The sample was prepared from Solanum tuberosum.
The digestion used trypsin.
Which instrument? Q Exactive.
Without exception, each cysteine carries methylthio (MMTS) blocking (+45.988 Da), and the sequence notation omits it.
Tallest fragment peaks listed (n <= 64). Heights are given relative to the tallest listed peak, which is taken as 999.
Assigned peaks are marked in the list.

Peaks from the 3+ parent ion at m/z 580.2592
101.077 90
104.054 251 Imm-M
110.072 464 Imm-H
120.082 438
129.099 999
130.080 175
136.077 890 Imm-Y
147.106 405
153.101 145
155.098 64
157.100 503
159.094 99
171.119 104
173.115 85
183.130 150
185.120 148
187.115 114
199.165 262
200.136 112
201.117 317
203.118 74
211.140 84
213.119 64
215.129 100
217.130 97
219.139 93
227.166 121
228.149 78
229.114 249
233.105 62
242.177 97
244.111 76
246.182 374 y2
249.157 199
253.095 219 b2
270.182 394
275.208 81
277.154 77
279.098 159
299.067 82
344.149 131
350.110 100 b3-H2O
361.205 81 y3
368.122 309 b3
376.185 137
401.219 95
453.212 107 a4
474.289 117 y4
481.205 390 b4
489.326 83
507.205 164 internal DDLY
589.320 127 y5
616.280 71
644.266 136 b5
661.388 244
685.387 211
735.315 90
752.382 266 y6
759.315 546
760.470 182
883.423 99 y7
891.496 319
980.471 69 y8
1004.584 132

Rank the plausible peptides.
HDDLYDPMYDLDVK, 99%

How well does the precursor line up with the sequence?
Theoretical m/z = 580.2591, thus error = +0.1 ppm.